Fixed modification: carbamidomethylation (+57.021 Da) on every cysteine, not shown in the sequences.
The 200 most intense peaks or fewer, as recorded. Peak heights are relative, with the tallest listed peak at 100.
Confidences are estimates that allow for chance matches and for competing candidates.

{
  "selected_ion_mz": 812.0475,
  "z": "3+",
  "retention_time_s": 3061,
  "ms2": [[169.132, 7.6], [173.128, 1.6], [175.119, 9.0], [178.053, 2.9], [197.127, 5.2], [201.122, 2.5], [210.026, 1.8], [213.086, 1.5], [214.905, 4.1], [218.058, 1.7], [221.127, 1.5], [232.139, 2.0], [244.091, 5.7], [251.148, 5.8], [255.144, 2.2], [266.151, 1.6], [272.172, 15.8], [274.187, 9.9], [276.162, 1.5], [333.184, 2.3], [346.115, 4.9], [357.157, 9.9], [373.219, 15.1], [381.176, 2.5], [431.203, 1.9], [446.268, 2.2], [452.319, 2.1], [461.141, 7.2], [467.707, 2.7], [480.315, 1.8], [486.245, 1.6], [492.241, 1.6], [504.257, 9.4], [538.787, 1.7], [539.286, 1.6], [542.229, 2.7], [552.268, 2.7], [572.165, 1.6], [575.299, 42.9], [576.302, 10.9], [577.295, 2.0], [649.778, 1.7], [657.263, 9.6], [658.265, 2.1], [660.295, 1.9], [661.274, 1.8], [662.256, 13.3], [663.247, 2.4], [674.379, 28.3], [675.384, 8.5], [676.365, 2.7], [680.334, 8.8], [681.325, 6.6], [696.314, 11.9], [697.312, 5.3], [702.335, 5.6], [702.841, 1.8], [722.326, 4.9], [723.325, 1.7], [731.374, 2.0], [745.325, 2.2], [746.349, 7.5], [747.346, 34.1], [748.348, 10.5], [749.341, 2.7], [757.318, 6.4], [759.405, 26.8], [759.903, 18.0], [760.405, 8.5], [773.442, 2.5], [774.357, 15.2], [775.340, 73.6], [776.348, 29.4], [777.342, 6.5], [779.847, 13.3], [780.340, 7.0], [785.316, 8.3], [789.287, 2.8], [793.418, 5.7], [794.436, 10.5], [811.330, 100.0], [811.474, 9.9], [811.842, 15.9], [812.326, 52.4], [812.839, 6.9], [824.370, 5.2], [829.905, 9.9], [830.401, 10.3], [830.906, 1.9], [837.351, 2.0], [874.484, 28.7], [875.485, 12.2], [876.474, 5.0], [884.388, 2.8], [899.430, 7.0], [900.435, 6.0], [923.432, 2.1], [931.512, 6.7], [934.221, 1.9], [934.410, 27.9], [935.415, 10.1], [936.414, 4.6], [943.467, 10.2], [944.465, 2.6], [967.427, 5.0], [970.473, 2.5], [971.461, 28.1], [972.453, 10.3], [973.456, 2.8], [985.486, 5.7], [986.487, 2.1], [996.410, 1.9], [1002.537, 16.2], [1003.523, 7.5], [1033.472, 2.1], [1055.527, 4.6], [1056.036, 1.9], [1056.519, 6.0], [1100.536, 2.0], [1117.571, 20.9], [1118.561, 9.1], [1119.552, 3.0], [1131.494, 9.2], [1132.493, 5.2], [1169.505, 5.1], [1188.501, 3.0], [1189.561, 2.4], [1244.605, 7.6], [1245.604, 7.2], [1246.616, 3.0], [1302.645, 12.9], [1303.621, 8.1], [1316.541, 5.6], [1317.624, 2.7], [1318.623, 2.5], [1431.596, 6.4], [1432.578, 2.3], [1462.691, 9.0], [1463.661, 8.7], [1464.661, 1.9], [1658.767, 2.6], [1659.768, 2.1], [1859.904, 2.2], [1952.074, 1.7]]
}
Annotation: 169.132 (int. PV-CO), 173.128 (int. SI-CO), 175.119 (y(1)), 197.127 (int. PV), 201.122 (int. SI), 218.058 (int. CG), 244.091 (int. QD), 255.144 (y(2)-NH3), 272.172 (y(2)), 357.157 (int. PVC), 373.219 (y(3)), 486.245 (y(4)-H2O), 504.257 (y(4)), 575.299 (y(5)), 576.302 (y(5) isotope), 649.778 (b(11)-H2O 2+), 657.263 (int. PVCGQD), 658.265 (int. PVCGQD isotope), 662.256 (b(5)), 747.346 (a(6)), 748.348 (a(6) isotope), 757.318 (b(6)-H2O), 775.340 (b(6)), 776.348 (b(6) isotope), 829.905 (y(15) 2+), 830.401 (y(15) 2+ isotope), 830.906 (y(15) 2+ 2nd isotope), 874.484 (y(8)), 875.485 (y(8) isotope), 943.467 (a(8)), 944.465 (a(8) isotope), 971.461 (b(8)), 1002.537 (y(9)), 1100.536 (y(10)-NH3), 1117.571 (y(10)), 1131.494 (b(9)), 1132.493 (b(9) isotope), 1188.501 (b(10)), 1302.645 (y(12)), 1431.596 (b(12)), 1462.691 (y(13))
Putative peptide: RQ(deam)ECSIPVCGQDQVTVAMTPR picked at isotope +1 90%
Theoretical neutral mass: 2432.1247 Da; Cleavages seen: 13 of 20; Protein's organism: Homo sapiens

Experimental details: This one is from Homo sapiens. Experimental condition: material: depleted plasma; treatment: adalimumab; clinical group: axial spondyloarthritis, non-responder. Peptides were generated by digestion with trypsin. The data come from Q Exactive HF.